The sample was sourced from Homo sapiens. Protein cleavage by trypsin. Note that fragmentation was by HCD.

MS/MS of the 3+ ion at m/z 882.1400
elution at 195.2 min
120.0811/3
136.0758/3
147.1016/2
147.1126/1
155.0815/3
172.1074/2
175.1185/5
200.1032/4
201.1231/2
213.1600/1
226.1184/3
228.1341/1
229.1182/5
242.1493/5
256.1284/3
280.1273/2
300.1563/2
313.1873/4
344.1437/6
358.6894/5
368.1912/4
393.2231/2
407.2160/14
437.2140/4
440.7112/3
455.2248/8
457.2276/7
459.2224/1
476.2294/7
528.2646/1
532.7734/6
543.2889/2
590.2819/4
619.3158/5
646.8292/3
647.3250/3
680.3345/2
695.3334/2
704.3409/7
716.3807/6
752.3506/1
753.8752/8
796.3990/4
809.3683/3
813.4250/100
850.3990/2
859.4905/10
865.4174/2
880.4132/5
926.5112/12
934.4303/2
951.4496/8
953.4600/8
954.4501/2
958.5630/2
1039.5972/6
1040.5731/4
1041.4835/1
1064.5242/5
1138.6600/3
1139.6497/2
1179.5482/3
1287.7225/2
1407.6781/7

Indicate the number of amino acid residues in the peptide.
Residue count: 25.

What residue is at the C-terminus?
Arginine, symbol R.

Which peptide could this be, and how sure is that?
QAPASPQEAALDLDVVLIPPPEAFR
Match confidence: 0.99
Close rivals: n/a

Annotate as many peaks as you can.
813.4250 y7, 407.2160 y7²⁺, 926.5112 y8, 455.2248 b5, 951.4496 b10, 457.2276 internal-LDLD, 1407.6781 b14, 1039.5972 y9, 716.3807 y6, 344.1437 internal-DLD, 358.6894 y6²⁺, 880.4132 b9, 175.1185 y1, 1064.5242 b11, 229.1182 internal-LD, 619.3158 y5, 437.2140 b5-H2O, 200.1032 b2, 368.1912 b4, 796.3990 y7-NH3, 120.0811 Imm-F, 1179.5482 b12, 256.1284 internal-PAS, 1138.6600 y10, 226.1184 internal-PQ, 809.3683 b8, 680.3345 b7, 300.1563 internal-ALD, 280.1273 b3-NH3, 393.2231 y3, 201.1231 internal-LD-CO, 172.1074 a2, 934.4303 b10-NH3, 213.1600 internal-VL

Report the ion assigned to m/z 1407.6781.
m/z 1407.6781 represents b14, namely the first 14 residues (QAPASPQEAALDLD), charge 1+.

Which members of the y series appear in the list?
y1, y3, y5, y6, y7, y8, y9 and y10.

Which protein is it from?
Specifically androgen-regulated gene protein (SARG, Q9BW04), residues 181 to 205.

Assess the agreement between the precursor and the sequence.
With a calculated m/z of 882.1375, the error comes to +2.8 ppm.